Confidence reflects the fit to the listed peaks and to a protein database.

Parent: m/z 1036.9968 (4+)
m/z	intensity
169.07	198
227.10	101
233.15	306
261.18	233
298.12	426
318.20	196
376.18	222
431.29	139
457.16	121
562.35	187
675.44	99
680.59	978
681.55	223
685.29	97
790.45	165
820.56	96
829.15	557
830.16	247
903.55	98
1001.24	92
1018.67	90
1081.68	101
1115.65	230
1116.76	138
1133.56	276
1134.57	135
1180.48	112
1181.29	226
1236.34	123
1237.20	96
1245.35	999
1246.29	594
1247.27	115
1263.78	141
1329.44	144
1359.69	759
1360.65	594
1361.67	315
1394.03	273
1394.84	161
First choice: IFDIDEAEEAIKDVKIESDAQEPAEPEDDLDIMLGNK (strong)
Theoretical neutral mass: 4143.9569 Da
Precursor mass error: +0.3 ppm
Explained intensity: 65%
Protein: Eukaryotic translation initiation factor 2 subunit 2 (Eif2s2, Q99L45)
Taxon: Mus musculus
Observed mass: 4143.958 Da
Residues whose order the peaks leave open: I1-D3, I4-Q21, P23-A24, P26-D28, G35-K37
Annotated peaks:
  318.20 y3
  431.29 y4
  562.35 y5
  675.44 y6
  790.45 y7
  903.55 y8
  1018.67 y9
  1359.69 y12
  680.59 y12^2
  829.15 y15^2
  376.18 b3
  1180.48 b21^2
  1245.35 b22^2
  1329.44 b24^2
  1394.03 b25^2
  1236.34 b22-H2O^2
  233.15 a2
  261.18 y2 or b2
  1115.65 y10-H2O or b10-H2O
  1133.56 y10 or b10
  1360.65 y12+i

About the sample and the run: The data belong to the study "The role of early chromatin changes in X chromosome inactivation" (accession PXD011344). Sample from Mus musculus. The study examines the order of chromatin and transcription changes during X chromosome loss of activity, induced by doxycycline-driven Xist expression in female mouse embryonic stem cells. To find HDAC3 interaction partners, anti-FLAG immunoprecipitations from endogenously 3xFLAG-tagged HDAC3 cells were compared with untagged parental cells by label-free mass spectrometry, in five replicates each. Experimental condition: strain: TX1072 female embryonic stem cell line or derived clone; material: embryonic stem cell nuclear extract; extract: anti-FLAG immunoprecipitation, on-bead digest. Digestion of the proteins employed trypsin. Which instrument and fragmentation? Orbitrap Fusion and HCD. Fragment masses are of low resolution, good to about 0.5 m/z.